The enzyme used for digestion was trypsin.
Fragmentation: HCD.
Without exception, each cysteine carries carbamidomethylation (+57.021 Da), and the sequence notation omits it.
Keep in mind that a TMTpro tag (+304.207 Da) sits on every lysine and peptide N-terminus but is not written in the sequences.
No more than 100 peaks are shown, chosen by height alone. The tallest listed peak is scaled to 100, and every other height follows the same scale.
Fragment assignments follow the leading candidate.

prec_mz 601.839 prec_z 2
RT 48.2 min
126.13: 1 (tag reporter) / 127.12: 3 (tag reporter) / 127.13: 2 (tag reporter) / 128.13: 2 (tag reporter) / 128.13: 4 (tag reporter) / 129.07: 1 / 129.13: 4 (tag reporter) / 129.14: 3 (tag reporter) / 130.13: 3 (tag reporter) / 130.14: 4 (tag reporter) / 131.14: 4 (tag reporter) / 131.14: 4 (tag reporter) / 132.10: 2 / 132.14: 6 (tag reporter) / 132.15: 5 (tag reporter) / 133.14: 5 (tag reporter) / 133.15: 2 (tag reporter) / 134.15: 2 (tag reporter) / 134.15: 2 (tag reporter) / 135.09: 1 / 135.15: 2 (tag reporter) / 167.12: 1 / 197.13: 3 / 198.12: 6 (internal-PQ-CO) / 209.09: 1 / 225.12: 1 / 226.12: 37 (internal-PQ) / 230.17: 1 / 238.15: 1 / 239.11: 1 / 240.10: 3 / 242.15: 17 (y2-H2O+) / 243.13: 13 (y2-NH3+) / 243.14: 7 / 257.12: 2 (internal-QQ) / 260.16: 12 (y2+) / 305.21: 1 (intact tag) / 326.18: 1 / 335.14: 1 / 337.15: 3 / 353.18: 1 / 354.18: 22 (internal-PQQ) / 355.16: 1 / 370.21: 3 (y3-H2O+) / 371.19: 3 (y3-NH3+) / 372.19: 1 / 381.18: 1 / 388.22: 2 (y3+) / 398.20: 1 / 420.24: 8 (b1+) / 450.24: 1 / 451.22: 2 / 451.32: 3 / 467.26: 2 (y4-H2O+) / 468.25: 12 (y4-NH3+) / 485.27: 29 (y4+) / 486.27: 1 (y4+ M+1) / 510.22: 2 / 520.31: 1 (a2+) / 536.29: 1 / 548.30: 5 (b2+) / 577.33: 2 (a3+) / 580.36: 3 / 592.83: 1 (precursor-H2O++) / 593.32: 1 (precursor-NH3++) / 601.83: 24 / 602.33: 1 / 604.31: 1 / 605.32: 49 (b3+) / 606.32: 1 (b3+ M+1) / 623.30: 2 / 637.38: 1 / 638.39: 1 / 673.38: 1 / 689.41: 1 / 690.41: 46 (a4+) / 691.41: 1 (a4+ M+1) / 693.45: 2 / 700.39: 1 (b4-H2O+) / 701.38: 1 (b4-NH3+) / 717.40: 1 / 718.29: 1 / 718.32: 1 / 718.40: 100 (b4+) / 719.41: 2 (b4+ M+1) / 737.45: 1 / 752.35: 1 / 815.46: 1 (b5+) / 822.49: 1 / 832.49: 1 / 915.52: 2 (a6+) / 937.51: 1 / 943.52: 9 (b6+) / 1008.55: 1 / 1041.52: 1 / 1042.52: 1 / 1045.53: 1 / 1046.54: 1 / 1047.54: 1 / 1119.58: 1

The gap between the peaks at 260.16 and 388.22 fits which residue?
Peak-to-peak difference 128.06; matches glutamine (Q), residue mass 128.06.

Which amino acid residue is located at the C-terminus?
Leucine or isoleucine, L/I.

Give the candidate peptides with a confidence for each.
DQGIPQQL [0.99]

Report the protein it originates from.
Protein stum homolog (Stum, Q0VBF8), residues 134 to 141.